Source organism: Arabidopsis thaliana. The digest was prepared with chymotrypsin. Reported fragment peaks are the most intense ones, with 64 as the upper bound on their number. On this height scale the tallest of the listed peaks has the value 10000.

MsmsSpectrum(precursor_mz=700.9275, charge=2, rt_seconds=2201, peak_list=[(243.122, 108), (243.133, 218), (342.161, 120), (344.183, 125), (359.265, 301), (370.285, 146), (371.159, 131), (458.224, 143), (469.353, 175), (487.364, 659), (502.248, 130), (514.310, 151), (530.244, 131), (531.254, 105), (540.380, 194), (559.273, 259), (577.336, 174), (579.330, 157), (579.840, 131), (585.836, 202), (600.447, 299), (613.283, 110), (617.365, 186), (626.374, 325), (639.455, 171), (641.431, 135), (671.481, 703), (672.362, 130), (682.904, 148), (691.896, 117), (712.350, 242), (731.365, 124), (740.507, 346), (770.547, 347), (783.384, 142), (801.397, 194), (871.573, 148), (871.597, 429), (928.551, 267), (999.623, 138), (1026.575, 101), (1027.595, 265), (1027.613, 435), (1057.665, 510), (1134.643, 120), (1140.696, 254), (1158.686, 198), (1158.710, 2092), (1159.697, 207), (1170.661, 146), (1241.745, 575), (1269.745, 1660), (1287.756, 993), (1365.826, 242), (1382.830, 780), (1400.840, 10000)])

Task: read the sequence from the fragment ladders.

The neutral mass calculated from the precursor m/z 700.9275 and charge 2+ is 1399.840 Da.

y ladder (C-terminus first), start = water + proton (19.018):
y(n) 359.265: +340.247 = an unassigned stretch
y(n) 487.364: +128.099 = K
y(n) 600.447: +113.083 = L/I
y(n) 671.481: +71.034 = A
y(n) 770.547: +99.066 = V
y(n) 871.597: +101.050 = T
y(n) 1057.665: +186.068 = possibly W, or A + D, or E + G
y(n) 1158.710: +101.045 = T
y(n) 1287.756: +129.046 = E
From the last y ion up to MH+: 113.09 = L/I

Beginning at a proton (1.007), read the b ions from the N-terminus:
b2 243.133: +242.126 = possibly E + L/I, or K + N
b3 344.183: +101.050 = T
b(n) 530.244: +186.061 = possibly W, or A + D, or E + G
b(n) 801.397: +271.153 = an unassigned stretch
b(n) 1170.661: +369.264 = an unassigned stretch
b(n) 1269.745: +99.084 = V
Spacing between the final b ion and MH+ minus water: 113.09 = L/I

Given the precursor mass, the b ion at 1170.661 and the y ion at 359.265 break bonds that are 128.07 apart: K

That gives LET[186.061 Da]TVALKKVL; these steps do not settle the rest. L is written for L/I.

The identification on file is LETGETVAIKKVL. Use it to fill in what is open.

The gap of 186.061 is GE, calculated 186.064.
The peptide's calculated mass is 1399.829 Da.

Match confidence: confident, 99%
Assignments: 359.265 is y3 | 487.364 is y4 | 600.447 is y5 | 671.481 is y6 | 770.547 is y7 | 871.597 is y8 | 1057.665 is y10 | 1158.710 is y11 | 1287.756 is y12 | 243.133 is b2 | 344.183 is b3 | 530.244 is b5 | 801.397 is b8 | 1170.661 is b11 | 585.836 is b11(2+) | 1269.745 is b12 | 469.353 is y4-18 | 1140.696 is y11-18 | 613.283 is b6-18 | 712.350 is b7-18 | 783.384 is b8-18 | 577.336 is b11-17(2+) | 626.374 is b12-18(2+) | 502.248 is a5 | 1241.745 is a12 | 1400.840 is parent